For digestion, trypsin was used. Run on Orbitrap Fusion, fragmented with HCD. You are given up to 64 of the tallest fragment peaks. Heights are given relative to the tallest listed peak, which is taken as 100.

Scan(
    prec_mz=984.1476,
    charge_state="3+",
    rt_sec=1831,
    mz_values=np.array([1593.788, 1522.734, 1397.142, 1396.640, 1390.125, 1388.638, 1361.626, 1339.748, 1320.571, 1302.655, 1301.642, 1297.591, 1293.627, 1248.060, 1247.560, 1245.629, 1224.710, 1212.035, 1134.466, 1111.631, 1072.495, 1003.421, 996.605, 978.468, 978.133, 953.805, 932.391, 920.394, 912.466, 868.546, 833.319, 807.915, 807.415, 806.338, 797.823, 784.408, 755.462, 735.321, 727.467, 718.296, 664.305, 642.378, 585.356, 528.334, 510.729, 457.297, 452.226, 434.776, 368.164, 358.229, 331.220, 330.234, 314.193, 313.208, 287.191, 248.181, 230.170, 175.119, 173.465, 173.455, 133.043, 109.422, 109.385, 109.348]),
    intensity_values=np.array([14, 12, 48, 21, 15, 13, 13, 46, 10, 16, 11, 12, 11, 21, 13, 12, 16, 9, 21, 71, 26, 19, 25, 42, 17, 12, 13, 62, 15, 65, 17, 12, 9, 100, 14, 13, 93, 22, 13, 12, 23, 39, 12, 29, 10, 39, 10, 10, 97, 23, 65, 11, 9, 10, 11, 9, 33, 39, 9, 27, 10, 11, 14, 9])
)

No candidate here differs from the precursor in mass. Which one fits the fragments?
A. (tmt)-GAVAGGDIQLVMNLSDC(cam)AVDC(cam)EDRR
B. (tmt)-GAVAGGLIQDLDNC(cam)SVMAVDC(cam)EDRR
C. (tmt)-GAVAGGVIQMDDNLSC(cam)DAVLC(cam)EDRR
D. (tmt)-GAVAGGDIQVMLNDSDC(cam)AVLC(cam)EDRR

B, (tmt)-GAVAGGLIQDLDNC(cam)SVMAVDC(cam)EDRR. Matched b and y ions stand at 16 for A, 22 for B, 13 for C and 13 for D.

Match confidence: 0.90
Marked peaks: Imm-C(cam) = 133.043 | y1+ = 175.119 | intact tag = 230.170 | b1+ = 287.191 | y2-H2O+ = 313.208 | y2-NH3+ = 314.193 | a2+ = 330.234 | y2+ = 331.220 | b2+ = 358.229 | y5++ = 368.164 | b3+ = 457.297 | y8++ = 510.729 | b4+ = 528.334 | b5+ = 585.356 | b6+ = 642.378 | y5-NH3+ = 718.296 | a7+ = 727.467 | y5+ = 735.321 | b7+ = 755.462 | y13-NH3++ = 797.823 | y13++ = 806.338 | y6-NH3+ = 833.319 | b8+ = 868.546 | y15++ = 920.394 | y7-NH3+ = 932.391 | precursor-H2O+++ = 978.133 | precursor-NH3+++ = 978.468 | b9+ = 996.605 | y8-NH3+ = 1003.421 | b10+ = 1111.631 | y9-NH3+ = 1134.466 | y21++ = 1212.035 | b11+ = 1224.710 | y22++ = 1247.560 | y22++ iso1 = 1248.060 | y11-NH3+ = 1320.571 | b12+ = 1339.748 | b24++ = 1388.638